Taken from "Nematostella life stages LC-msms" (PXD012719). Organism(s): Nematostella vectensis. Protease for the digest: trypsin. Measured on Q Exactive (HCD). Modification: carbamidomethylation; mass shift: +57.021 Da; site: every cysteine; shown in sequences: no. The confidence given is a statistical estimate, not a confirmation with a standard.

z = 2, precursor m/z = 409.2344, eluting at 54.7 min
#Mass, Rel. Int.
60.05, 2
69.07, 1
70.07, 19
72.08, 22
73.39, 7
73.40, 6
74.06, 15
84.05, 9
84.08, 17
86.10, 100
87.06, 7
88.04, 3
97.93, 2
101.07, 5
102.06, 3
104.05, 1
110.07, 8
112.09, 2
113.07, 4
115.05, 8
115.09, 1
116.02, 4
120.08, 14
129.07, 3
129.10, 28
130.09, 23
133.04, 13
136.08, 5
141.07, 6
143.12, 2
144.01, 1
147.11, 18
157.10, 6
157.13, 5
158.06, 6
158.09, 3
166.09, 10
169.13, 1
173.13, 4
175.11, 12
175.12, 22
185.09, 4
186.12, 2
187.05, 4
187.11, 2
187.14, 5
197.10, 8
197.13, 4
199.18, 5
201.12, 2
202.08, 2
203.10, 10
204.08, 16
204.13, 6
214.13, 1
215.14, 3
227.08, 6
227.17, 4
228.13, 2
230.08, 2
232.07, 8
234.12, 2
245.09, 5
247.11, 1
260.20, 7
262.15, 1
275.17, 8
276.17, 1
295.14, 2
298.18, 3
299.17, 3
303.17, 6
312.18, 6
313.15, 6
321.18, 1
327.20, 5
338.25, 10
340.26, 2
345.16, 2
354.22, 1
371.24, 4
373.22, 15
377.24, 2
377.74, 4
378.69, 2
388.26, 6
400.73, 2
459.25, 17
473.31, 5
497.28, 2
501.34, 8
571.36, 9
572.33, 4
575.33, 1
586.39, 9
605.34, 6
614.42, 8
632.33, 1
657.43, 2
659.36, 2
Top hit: CAINVLK
Posterior probability: 95%
Modifications: only the fixed ones | Formula: C35H64N10O10S | Monoisotopic mass: 816.4528 Da | Precursor mass error: +1.8 ppm | Backbone bonds with an ion: 5 of 6 | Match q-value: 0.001 | Stretches of unproven order: N4-V5
Peaks accounted for:
m/z 72.08: imm(V)
m/z 84.08: imm(K-NH3)
m/z 86.10: imm(L/I)
m/z 87.06: imm(N)
m/z 129.10: y1-H2O
m/z 130.09: y1-NH3
m/z 133.04: a1
m/z 147.11: y1
m/z 204.08: a2
m/z 232.07: b2
m/z 260.20: y2
m/z 327.20: internal INV
m/z 345.16: b3
m/z 473.31: y4
m/z 586.39: y5
m/z 657.43: y6
Likely interfering peptide: TTIILAGK [z=2] - b2 203.10, y2 204.13, y3 275.17, y4 388.26, y5 501.34, y6 614.42